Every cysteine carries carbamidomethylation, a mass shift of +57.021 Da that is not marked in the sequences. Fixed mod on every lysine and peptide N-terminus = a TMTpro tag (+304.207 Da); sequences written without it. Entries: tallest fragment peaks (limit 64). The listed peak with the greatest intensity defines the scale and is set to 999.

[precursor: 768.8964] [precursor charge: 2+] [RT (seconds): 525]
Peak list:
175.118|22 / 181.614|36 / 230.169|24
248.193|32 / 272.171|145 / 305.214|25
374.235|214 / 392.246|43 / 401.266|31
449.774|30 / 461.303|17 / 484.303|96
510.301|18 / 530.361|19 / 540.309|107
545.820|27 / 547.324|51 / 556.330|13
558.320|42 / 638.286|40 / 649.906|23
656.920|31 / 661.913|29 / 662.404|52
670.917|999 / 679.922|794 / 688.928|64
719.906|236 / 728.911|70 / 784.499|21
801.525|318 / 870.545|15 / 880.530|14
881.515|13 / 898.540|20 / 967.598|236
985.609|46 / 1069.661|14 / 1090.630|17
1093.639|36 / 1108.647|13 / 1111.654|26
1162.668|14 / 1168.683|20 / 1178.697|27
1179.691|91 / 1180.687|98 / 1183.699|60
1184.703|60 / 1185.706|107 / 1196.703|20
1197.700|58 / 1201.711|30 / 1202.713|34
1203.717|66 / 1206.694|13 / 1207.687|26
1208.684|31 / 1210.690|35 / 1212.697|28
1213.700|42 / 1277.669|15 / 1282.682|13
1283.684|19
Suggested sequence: S[Phospho]PS[Phospho]PKPR
Confidence: 99%
Modifications: phosphorylation on S1 and phosphorylation on S3
Chemical formula: C49[13C]14H109N13[15N]4O22P2
Calculated monoisotopic mass: 1535.7759 Da
Precursor error: +1.5 ppm
Explained intensity: 24%
Cleavages seen: 3 of 6
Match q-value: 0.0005
Source protein: Serine/arginine repetitive matrix protein 2 (SRRM2, Q9UQ35)
Species: Homo sapiens
Measured neutral mass: 1535.778 Da
Annotated peaks:
m/z 801.525: y4
m/z 719.906: p-H3PO4²⁺
m/z 967.598: y6-H3PO4
m/z 272.171: y2
m/z 484.303: y6-H3PO4²⁺
m/z 638.286: b3-H3PO4
m/z 401.266: y4²⁺
m/z 305.214: whole tag
m/z 175.118: y1
m/z 784.499: y4-NH3
m/z 870.545: y5-H3PO4

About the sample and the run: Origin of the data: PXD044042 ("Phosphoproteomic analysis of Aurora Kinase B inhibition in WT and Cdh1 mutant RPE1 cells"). The sample under study is from Homo sapiens. Sample details: strain: RPE1; material: cells; tmt mix: wild type and Cdh1 mutant, barasertib and untreated. The peptides come from proteins digested with trypsin. Setup: Orbitrap Eclipse, HCD.